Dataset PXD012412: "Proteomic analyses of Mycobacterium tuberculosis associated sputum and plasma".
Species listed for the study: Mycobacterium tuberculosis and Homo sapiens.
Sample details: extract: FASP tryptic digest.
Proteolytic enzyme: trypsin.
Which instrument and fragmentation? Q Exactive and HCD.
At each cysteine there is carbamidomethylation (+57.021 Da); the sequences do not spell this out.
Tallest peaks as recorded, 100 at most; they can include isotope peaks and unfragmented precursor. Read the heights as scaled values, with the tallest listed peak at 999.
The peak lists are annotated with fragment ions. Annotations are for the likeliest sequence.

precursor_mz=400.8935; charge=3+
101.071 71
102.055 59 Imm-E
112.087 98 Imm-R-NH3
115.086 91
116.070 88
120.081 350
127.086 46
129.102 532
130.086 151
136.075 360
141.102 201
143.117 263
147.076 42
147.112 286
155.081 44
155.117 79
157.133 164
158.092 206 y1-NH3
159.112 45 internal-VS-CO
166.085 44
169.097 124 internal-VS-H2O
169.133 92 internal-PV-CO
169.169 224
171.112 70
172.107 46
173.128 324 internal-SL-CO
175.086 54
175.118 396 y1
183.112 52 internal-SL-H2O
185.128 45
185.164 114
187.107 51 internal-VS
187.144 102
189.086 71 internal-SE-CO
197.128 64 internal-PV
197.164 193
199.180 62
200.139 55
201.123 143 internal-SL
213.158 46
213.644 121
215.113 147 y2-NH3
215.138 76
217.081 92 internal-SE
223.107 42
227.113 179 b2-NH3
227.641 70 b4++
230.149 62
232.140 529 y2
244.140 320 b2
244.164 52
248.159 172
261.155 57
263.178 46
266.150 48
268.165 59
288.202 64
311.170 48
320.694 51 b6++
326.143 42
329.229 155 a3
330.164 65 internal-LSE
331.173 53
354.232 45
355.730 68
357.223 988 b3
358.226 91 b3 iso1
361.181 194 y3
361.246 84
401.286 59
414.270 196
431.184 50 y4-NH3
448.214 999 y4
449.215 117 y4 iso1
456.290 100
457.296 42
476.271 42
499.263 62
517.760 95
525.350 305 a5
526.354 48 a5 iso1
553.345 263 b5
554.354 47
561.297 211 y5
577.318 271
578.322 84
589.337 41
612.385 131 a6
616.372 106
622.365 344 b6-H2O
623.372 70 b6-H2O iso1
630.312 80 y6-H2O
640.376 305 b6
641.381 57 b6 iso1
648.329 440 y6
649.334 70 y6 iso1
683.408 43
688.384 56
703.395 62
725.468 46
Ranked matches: {"SRLPVSLSEGR": "almost certain, 99%"}
PTMs: none
Calculated monoisotopic mass: 1199.6622 Da
Intensity explained: 56%
Cleavages seen: 9 of 10
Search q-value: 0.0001
Species: Homo sapiens